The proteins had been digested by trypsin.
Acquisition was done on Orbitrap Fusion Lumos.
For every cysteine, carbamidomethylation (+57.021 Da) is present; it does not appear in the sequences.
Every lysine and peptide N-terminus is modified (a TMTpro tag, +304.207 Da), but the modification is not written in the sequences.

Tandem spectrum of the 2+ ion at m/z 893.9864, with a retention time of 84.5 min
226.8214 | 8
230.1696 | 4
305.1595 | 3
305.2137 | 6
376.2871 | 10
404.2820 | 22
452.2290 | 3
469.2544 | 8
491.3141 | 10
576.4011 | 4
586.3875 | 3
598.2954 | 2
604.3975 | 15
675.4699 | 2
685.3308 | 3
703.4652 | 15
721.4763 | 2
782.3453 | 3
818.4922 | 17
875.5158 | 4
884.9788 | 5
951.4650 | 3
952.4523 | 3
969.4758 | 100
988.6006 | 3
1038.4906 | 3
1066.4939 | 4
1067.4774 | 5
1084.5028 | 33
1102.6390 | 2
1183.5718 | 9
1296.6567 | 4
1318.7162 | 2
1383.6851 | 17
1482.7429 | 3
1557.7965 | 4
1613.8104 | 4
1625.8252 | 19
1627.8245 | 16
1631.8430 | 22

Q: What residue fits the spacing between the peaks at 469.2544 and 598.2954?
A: Difference 129.0410, in line with glutamate (E) (residue mass 129.0426).

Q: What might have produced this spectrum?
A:
1. VSLVN(deam)GLNSEFFR [high]

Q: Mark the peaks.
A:
  469.2544 y(3)
  598.2954 y(4)
  685.3308 y(5)
  969.4758 y(8)
  1084.5028 y(9)
  1183.5718 y(10)
  1296.6567 y(11)
  1383.6851 y(12)
  404.2820 b(1)
  491.3141 b(2)
  604.3975 b(3)
  703.4652 b(4)
  818.4922 b(5)
  875.5158 b(6)
  988.6006 b(7)
  1102.6390 b(8)
  1318.7162 b(10)
  305.1595 y(2)-NH3
  452.2290 y(3)-NH3
  782.3453 y(6)-NH3
  951.4650 y(8)-H2O
  952.4523 y(8)-NH3
  1066.4939 y(9)-H2O
  1067.4774 y(9)-NH3
  586.3875 b(3)-H2O
  376.2871 a(1)
  576.4011 a(3)
  675.4699 a(4)
  884.9788 p-H2O++
  305.2137 cleaved tag

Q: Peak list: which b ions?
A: b1, b2, b3, b4, b5, b6, b7, b8 and b10.

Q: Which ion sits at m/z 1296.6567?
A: It is y(11) at m/z 1296.6567: the last 11 residues (LVNGLNSEFFR), charge 1+.

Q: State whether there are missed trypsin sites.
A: None were missed.

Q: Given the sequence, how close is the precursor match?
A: The calculated m/z comes out at 893.9866, for an error of -0.2 ppm.